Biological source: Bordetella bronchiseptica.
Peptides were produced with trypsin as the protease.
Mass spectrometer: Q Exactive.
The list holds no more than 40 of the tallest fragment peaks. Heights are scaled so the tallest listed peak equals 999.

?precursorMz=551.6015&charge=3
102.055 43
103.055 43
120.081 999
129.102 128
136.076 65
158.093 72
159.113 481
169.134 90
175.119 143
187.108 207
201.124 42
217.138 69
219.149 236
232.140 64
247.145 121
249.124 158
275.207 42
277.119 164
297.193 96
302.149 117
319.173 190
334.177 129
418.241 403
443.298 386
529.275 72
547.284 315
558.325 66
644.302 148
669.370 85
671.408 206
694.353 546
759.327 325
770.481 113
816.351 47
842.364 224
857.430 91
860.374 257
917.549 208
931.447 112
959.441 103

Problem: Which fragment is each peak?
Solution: imm(E) (102.055) | imm(F) (120.081) | y1-17 (158.093) | y1 (175.119) | internal TV (201.124) | internal VF-28 (219.149) | y2 (232.140) | internal VF (247.145) | internal FE-28 (249.124) | internal FE (277.119) | y3-17 (302.149) | y3 (319.173) | y4 (418.241) | b5 (529.275) | y5 (547.284) | b6 (644.302) | y6 (694.353) | b7 (759.327) | b8-18 (842.364) | b8 (860.374) | a9 (931.447) | b9 (959.441)

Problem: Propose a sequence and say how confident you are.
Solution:
1) VRDTGDDTVFEVSGR [near certain]
Apparently also in the isolation window: SVFVIDPAKK, 2+, precursor 552.33. Ions: b2 (187.108) | y2 (275.207) | b3 (334.177) | y4 (443.298) | y5 (558.325) | y6 (671.408) | y7 (770.481) | y8 (917.549)